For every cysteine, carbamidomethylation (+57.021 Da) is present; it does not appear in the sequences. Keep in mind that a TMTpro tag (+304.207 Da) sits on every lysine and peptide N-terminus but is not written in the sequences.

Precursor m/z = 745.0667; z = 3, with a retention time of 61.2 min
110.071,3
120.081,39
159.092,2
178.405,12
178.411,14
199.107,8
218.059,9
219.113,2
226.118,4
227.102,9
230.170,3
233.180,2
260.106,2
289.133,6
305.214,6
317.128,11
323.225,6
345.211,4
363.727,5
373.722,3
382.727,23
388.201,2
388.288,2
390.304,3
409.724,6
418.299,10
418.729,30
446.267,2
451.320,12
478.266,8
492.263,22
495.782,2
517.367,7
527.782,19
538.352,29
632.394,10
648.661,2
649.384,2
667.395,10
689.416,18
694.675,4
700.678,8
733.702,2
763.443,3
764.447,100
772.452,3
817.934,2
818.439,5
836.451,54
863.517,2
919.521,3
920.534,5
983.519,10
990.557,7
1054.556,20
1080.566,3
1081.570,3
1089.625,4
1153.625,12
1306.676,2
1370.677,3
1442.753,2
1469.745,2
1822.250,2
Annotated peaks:
* 451.320 = y1 +K
* 538.352 = y2 +S
* 667.395 = y3 +E
* 764.447 = y4 +P
* 382.727 = y4^2
* 863.517 = y5 +V
* 920.534 = y6 +G
* 1080.566 = y7 +C
* 418.299 = b1 +I
* 517.367 = b2 +V
* 632.394 = b3 +D
* 689.416 = b4 +G
* 836.451 = b5 +M[Oxidation]
* 983.519 = b6 +F
* 1054.556 = b7 +A
* 1153.625 = b8 +V
* 1370.677 = b10 +CG
* 1469.745 = b11 +V
* 649.384 = y3-H2O
* 373.722 = y4-H2O^2
* 772.452 = b5-CH4SO
* 818.439 = b5-H2O
* 919.521 = b6-CH4SO
* 990.557 = b7-CH4SO
* 1089.625 = b8-CH4SO
* 1306.676 = b10-CH4SO
* 390.304 = a1
* 199.107 = int. PE-CO
* 218.059 = int. CG
* 219.113 = int. FA
* 227.102 = int. PE
* 260.106 = int. VC
* 317.128 = int. VCG
* 120.081 = F immonium
* 305.214 = intact tag
* 1081.570 = y7 isotope
Interpretation: IVDGM[Oxidation]FAVCGVPESK
Match confidence: high
PTMs: oxidation on M5; Elemental formula: C86[13C]14H163N19[15N]4O29S2; Bond coverage: 14 of 14; Protein: Histidine--tRNA ligase, mitochondrial (HARS2, P49590); Organism: Homo sapiens; Neutral mass: 2232.178 Da; Stretches of unproven order: none

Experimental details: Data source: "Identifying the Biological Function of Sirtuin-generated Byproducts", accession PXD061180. Taxon: Homo sapiens. Experimental condition: strain: HCT116; material: cell lysate; extract: soluble fraction after 48-58 °C heat gradient; multiplexed treatments: water control, O-acetyl-ADP-ribose, ADP-ribose, nicotinamide, NAD, AMP (1 mM each). The sample was digested using trypsin. The spectra come from Orbitrap Fusion Lumos, and fragmentation was by HCD.